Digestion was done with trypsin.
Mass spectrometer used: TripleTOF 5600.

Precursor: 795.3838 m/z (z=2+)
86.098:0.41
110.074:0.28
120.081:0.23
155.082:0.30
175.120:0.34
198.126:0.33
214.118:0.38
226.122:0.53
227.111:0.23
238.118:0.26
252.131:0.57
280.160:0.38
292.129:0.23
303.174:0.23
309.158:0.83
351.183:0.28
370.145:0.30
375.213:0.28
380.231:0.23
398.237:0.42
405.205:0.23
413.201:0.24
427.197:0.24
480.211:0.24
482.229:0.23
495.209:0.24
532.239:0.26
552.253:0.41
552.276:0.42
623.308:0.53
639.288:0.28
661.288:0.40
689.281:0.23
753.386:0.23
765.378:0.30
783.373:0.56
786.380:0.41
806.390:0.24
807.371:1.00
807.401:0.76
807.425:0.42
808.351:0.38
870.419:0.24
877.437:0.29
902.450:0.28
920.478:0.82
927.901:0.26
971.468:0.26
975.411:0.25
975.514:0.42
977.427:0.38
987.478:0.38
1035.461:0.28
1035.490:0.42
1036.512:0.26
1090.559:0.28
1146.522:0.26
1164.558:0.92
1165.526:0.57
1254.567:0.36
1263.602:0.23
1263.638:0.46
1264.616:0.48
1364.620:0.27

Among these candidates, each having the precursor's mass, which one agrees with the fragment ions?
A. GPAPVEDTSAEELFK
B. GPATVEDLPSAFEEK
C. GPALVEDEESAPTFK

GPATVEDLPSAFEEK, listed as B. Ion matches (b and y): 2 for A, 11 for B and 2 for C.

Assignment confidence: near certain
What each peak is: y3 at 405.205, y4 at 552.276, y5 at 623.308, y7 at 807.401, y8 at 920.478, y9 at 1035.490, y10 at 1164.558, y11 at 1263.602, b2 at 155.082, b3 at 226.122, b8 at 783.373, y8-H2O at 902.450, y10-H2O at 1146.522, b4-H2O at 309.158, b8-H2O at 765.378, a3 at 198.126, prec-H2O++ at 786.380, internal-PSAFEE at 661.288, immonium L/I at 86.098, immonium F at 120.081